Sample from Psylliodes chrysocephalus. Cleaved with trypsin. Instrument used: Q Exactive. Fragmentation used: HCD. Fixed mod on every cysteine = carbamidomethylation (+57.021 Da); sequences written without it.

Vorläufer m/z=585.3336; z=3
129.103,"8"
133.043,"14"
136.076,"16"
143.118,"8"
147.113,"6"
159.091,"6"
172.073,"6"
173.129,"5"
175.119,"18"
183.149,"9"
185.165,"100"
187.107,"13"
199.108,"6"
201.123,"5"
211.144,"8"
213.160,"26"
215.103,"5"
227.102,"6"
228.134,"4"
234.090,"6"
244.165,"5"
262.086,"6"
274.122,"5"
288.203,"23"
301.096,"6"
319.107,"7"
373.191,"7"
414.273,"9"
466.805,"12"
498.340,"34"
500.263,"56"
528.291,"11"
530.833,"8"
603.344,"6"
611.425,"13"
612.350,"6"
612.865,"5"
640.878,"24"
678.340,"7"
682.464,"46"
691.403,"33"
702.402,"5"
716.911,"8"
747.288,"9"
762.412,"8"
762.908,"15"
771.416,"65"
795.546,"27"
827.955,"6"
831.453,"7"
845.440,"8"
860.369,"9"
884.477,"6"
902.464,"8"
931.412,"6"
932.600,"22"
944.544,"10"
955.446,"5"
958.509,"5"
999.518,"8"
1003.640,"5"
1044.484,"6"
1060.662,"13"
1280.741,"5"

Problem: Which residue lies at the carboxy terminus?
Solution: Arginine, i.e. R.

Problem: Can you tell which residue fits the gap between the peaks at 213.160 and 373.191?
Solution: Difference 160.031, in line with cysteine (C) with carbamidomethylation (residue mass 160.031).

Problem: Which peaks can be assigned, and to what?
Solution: immonium C(cam) 133.043; immonium Y 136.076; y1 175.119; internal LP-CO 183.149; a2 185.165; internal LP 211.144; b2 213.160; internal CT-CO 234.090; internal CT 262.086; internal IC 274.122; y2 288.203; internal CTG-H2O 301.096; internal CTG 319.107; b3 373.191; y8^2+ 466.805; y4 498.340; y10^2+ 530.833; y5 611.425; y12^2+ 640.878; y6 682.464; y13^2+ 691.403; y14-H2O^2+ 762.412; y14-NH3^2+ 762.908; y14^2+ 771.416; y7 795.546; y15^2+ 827.955; y8 932.600; y9 1003.640; y10 1060.662; y12 1280.741

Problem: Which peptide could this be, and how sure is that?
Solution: VICTGYGAHIALPILR
Reliability: confident

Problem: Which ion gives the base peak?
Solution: Peak m/z 185.165 -> a2: the first 2 residues (VI), charge 1+, minus CO.

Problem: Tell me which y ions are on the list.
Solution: y1, y2, y4, y5, y6, y7, y8, y9, y10, y12, y13, y14 and y15.